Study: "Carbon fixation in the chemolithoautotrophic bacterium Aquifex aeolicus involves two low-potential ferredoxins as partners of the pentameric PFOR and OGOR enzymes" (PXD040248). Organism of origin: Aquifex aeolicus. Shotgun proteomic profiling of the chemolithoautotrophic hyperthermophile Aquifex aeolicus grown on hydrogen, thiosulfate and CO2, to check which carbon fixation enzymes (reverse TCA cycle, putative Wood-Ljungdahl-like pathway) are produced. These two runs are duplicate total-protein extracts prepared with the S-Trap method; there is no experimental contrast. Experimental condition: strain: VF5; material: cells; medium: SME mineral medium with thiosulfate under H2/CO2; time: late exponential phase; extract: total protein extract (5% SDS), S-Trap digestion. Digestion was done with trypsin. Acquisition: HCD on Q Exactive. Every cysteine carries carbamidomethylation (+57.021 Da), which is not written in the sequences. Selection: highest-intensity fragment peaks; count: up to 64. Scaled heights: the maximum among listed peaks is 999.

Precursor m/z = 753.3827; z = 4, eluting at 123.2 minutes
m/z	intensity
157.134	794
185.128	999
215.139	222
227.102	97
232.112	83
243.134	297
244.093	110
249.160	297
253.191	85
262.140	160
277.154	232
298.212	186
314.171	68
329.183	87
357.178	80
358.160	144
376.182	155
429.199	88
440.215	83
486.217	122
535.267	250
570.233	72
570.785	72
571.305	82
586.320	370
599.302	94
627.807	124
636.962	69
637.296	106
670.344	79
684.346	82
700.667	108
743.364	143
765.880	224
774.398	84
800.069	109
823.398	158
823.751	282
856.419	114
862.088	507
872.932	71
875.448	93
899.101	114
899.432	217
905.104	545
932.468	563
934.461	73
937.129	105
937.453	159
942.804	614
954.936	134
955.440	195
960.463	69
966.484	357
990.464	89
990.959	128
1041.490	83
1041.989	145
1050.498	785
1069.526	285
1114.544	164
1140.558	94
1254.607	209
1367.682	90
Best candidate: LALEDAGIKPEEVDYINAHGTSTPLNDK
ID confidence: near certain, 99%
Mods: none | Calculated mass: 3009.4931 Da | Error: +2.8 ppm | Share of listed intensity explained: 84% | Cleavages seen: 23 of 27 | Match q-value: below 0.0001 | Protein: 3-oxoacyl-[acyl-carrier-protein] synthase 2 (fabF, O67612) | Taxon: Aquifex aeolicus | Neutral mass: 3009.502 Da | Residues the ladder does not order: P10-E11, S22-T23, P24-L25, D27-K28
Assignments:
157.134	794	a2
185.128	999	b2
215.139	222	internal LE-CO
227.102	97	internal PE
232.112	83	?
243.134	297	internal LE
244.093	110	internal DAG
249.160	297	internal YI-CO
253.191	85	?
262.140	160	y2
277.154	232	internal YI
298.212	186	b3
314.171	68	internal ALE
329.183	87	?
357.178	80	y10^3
358.160	144	internal LED
376.182	155	y3
429.199	88	internal ALED
440.215	83	internal PLND
486.217	122	?
535.267	250	y10^2
570.233	72	?
570.785	72	y11^2
571.305	82	?
586.320	370	y5
599.302	94	?
627.807	124	y12^2
636.962	69	?
637.296	106	?
670.344	79	b7
684.346	82	y13^2
700.667	108	y19^3
743.364	143	y20^3
765.880	224	y14^2
774.398	84	y7
800.069	109	y22^3
823.398	158	y15^2
823.751	282	y23^3
856.419	114	?
862.088	507	y24^3
872.932	71	y16^2
875.448	93	y8
899.101	114	?
899.432	217	?
905.104	545	y25^3
932.468	563	y9
934.461	73	?
937.129	105	?
937.453	159	y17^2
942.804	614	y26^3
954.936	134	?
955.440	195	?
960.463	69	?
966.484	357	y27^3
990.464	89	?
990.959	128	?
1041.490	83	y19-H2O^2
1041.989	145	y19-NH3^2
1050.498	785	y19^2
1069.526	285	y10
1114.544	164	y20^2
1140.558	94	y11
1254.607	209	y12
1367.682	90	y13